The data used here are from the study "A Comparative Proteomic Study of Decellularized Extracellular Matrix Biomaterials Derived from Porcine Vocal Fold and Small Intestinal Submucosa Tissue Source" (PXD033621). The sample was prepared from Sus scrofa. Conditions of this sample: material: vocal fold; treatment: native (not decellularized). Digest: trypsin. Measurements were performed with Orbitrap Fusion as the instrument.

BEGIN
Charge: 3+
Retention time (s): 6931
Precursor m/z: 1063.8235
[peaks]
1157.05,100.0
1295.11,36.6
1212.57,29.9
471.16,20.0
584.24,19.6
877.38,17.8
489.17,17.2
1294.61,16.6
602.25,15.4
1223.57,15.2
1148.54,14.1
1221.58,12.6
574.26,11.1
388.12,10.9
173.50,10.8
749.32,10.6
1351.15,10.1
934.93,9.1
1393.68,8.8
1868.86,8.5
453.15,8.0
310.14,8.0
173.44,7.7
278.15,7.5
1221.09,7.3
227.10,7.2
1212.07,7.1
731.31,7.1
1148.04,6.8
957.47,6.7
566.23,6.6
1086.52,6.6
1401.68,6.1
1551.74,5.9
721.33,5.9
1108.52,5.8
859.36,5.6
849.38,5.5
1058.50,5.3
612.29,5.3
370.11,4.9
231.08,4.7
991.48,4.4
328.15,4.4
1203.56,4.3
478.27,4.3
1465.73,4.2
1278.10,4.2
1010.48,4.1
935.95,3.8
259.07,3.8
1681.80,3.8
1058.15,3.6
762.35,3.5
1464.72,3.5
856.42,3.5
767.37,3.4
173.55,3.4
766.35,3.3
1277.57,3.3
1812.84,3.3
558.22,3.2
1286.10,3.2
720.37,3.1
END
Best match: C(+58.01)PETLFQPSFIGMESAGIHETTYNSIMK [secure]
Modifications: carboxymethylation on C1 | Precursor mass error: -0.6 ppm | Share of listed intensity explained: 87% | Order not fixed by the main ion series: C1-P2, S9-F10, G12-E14, G17-I18, T22-N24, S25-I26, M27-K28
Fragment ions:
* 227.10 = int PE
* 231.08 = a2
* 259.07 = b2
* 278.15 = y2
* 310.14 = int PET-18
* 328.15 = int PET
* 370.11 = b3-18
* 388.12 = b3
* 471.16 = b4-18
* 478.27 = y4
* 489.17 = b4
* 574.26 = a5
* 584.24 = b5-18
* 602.25 = b5
* 612.29 = y10(2+)
* 721.33 = a6
* 731.31 = b6-18
* 749.32 = b6
* 767.37 = y14-18(2+)
* 849.38 = a7
* 856.42 = y7
* 859.36 = b7-18
* 877.38 = b7
* 934.93 = y17(2+)
* 957.47 = y8
* 991.48 = y18(2+)
* 1058.15 = prec-17(3+)
* 1086.52 = y9
* 1108.52 = y20(2+)
* 1148.04 = y21-18(2+)
* 1148.54 = y21-17(2+)
* 1157.05 = y21(2+)
* 1212.07 = y22-18(2+)
* 1212.57 = y22-17(2+)
* 1221.09 = y22(2+)
* 1221.58 = y22(2+) isotope
* 1223.57 = y10
* 1286.10 = y23-17(2+)
* 1294.61 = y23(2+)
* 1295.11 = y23(2+) isotope
* 1351.15 = y24(2+)
* 1393.68 = y12
* 1401.68 = y25(2+)
* 1464.72 = y13
* 1465.73 = y13 isotope
* 1551.74 = y14
* 1868.86 = y17